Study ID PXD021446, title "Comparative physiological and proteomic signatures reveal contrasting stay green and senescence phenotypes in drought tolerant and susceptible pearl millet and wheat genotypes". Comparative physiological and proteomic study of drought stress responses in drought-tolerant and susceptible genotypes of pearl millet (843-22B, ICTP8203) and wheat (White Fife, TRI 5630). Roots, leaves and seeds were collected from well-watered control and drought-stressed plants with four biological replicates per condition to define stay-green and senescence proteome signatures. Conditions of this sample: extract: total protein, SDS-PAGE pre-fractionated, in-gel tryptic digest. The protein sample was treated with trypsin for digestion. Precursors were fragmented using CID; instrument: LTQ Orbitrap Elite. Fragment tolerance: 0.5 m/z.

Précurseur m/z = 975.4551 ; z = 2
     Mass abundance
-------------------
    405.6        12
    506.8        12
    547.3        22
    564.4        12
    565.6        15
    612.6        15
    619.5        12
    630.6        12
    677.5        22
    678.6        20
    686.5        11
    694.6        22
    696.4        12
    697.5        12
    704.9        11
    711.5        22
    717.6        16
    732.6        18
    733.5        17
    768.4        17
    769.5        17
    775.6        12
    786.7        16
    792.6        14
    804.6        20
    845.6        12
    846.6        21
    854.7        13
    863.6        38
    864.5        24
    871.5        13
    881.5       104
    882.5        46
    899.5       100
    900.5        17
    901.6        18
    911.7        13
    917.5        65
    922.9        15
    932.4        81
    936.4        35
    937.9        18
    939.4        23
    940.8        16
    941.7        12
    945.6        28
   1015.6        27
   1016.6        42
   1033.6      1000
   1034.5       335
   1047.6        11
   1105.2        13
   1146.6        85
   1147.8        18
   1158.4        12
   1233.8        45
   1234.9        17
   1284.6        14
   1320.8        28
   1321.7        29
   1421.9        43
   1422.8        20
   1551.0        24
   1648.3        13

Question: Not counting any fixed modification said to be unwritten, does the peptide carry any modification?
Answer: No reportable modification.

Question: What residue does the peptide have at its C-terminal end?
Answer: Arginine, R.

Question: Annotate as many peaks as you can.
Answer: y6 at 677.5, y9 at 936.4, y10 at 1033.6, y11 at 1146.6, y12 at 1233.8, y13 at 1320.8, y14 at 1421.9, y14++ at 711.5, y15 at 1551.0, b8 at 804.6, b9 at 917.5, y10-H2O at 1015.6, y10-NH3 at 1016.6, b9-H2O at 899.5, b9-H2O isotope at 900.5, y10 isotope at 1034.5, y12 isotope at 1234.9, y14 isotope at 1422.8

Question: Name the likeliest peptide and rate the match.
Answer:
* GQTLETSSLPGSDSTEANR, probability 99%

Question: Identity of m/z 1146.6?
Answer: That peak, m/z 1146.6, is y11: the last 11 residues (LPGSDSTEANR), charge 1+.

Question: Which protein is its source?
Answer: Uncharacterized protein (LOC123051791, W5C505, Triticum aestivum), residues 262 to 280 (shared; other genes: 1).

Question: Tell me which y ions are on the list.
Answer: y6, y9, y10, y11, y12, y13, y14 and y15.

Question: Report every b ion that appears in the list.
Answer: b8 and b9.